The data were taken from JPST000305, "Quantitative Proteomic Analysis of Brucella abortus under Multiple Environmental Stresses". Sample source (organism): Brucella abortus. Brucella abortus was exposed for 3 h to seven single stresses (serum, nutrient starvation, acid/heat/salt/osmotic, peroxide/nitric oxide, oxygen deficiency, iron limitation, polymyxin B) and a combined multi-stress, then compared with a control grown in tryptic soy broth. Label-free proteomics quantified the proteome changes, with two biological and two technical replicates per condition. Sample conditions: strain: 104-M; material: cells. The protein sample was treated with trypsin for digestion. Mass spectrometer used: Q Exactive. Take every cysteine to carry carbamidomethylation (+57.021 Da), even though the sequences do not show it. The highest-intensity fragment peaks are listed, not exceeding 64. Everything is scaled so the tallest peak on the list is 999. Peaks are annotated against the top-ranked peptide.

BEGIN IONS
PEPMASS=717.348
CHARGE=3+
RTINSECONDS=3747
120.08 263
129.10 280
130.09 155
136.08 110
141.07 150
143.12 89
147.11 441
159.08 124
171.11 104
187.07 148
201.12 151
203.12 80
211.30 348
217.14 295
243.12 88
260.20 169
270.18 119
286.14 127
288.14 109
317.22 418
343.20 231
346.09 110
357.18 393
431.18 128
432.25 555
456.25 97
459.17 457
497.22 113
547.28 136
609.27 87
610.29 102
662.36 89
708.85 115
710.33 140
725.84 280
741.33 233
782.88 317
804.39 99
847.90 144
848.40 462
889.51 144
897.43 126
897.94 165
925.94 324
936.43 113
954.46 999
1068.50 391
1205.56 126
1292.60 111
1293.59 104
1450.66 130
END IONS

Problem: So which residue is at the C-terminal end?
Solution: Lysine, i.e. K.

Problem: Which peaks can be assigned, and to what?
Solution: y1 = 147.11, y2 = 260.20, y3 = 317.22, y4 = 432.25, y5 = 547.28, y6 = 710.33, y8 = 954.46, y9 = 1068.50, y10 = 1205.56, y11 = 1292.60, y13 = 1450.66, y13^2 = 725.84, y15^2 = 847.90, y16^2 = 897.43, y17^2 = 925.94, b2 = 187.07, b4 = 357.18, b5 = 456.25, y1-H2O = 129.10, y1-NH3 = 130.09, a2 = 159.08, internal-IG-CO = 143.12, internal-IG = 171.11, internal-IS = 201.12, internal-IGV = 270.18, internal-DIG = 286.14, internal-GVM = 288.14, Imm-F = 120.08, Imm-Y = 136.08, y16^2+i = 897.94

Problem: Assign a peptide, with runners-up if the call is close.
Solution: ADIGVMISASHNPFYDN[Deamidated]GIK
P(correct): 0.99

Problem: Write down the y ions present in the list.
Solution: y1, y2, y3, y4, y5, y6, y8, y9, y10, y11, y13, y15, y16 and y17.

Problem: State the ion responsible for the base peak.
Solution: m/z 954.46: y8, the last 8 residues (PFYDNGIK), charge 1+.